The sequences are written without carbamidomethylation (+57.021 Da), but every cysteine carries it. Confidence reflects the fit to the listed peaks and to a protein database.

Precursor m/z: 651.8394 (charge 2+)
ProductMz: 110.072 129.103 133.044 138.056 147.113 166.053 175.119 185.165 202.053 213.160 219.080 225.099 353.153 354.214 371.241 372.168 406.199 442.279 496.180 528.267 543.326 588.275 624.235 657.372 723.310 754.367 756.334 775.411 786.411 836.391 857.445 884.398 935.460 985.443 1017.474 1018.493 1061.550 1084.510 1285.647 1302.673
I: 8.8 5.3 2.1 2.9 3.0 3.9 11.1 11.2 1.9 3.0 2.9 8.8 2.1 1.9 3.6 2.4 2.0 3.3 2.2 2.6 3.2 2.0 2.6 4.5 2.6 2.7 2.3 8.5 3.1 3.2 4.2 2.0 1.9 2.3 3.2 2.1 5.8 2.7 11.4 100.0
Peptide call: SHFRPEFLNR
Estimated confidence: 99%
Mods: none | Precursor error: +1.0 ppm | Cleavages seen: 5 of 9 | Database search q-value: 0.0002 | Protein match: ATP-dependent Clp protease ATP-binding subunit ClpC (clpC1, A0ABY3YVF4) | Protein positions: 708-717 | Organism: Streptomyces rimosus | Order not fixed by the main ion series: S1-H2, P5-E6, F7-N9
Annotation: 110.072 [immonium H], 175.119 [y1], 225.099 [b2], 372.168 [b3], 528.267 [b4], 754.367 [b6], 775.411 [y6], 1061.550 [y8-NH3], 1302.673 [precursor]

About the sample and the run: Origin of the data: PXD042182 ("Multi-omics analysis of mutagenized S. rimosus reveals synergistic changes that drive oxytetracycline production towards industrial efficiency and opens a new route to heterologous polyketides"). The sample under study is from Streptomyces rimosus subsp. rimosus. The sample: material: cells. Proteins were proteolysed with trypsin. The instrument used was Q Exactive HF. These are deconvoluted peaks, so an ion of higher charge, the precursor included, can appear at its 1+ m/z.